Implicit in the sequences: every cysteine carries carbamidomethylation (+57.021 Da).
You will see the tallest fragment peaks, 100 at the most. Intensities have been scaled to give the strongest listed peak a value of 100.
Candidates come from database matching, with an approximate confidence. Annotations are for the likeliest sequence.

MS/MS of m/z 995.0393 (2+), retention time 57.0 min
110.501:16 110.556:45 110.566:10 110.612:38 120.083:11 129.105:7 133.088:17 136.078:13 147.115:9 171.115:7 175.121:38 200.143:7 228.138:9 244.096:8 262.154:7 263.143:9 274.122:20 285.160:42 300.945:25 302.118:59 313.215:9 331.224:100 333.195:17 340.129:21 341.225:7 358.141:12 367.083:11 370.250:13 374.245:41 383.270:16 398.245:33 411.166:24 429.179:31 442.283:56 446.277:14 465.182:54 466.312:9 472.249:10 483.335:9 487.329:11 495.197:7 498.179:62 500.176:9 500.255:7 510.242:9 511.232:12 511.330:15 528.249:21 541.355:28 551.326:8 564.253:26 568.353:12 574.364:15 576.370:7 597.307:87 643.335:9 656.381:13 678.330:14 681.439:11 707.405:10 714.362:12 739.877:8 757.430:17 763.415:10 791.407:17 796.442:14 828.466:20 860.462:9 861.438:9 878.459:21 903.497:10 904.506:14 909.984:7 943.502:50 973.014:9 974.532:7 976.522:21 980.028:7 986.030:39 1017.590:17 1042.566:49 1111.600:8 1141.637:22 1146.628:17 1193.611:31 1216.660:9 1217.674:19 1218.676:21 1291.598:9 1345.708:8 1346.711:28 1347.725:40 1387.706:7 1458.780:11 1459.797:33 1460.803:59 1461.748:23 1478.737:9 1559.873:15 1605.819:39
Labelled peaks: y1 = 175.12, y2 = 331.22, y7 = 878.46, y10 = 1193.61, y10++ = 597.31, y13 = 1478.74, y13++ = 739.88, y16++ = 909.98, b2 = 171.12, b3 = 285.16, b4 = 398.25, b5 = 511.33, b6 = 568.35, b7 = 681.44, y2-H2O = 313.22, y6-NH3 = 714.36, y7-NH3 = 861.44, y11-NH3 = 1291.60, b6-NH3 = 551.33, a4 = 370.25, a5 = 483.34, precursor-H2O++ = 986.03, internal-INL = 341.23, imm F = 120.08
Match: GINLLGIDSVEFPSTDRR (confidence 99%)
Modifications: none
Theoretical neutral mass: 1988.0327 Da
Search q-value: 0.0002
Measured neutral mass: 1988.064 Da
Order taken from the database: G1-I2, S9-E11, F12-D16
Likely also present: ENNAVIEAELTNEIIASR [z=2] - b2 = 244.10, y2 = 262.15, y3 = 333.20, b3 = 358.14, b4 = 429.18, y4 = 446.28, b5 = 528.25, y8 = 903.50, y12 = 1345.71

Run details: Recorded for this sample: material: bacterial cells; medium: meat simulation medium; time: exponential growth phase. Digestion enzyme: trypsin. Acquisition details: instrument Q Exactive HF-X, fragmentation HCD.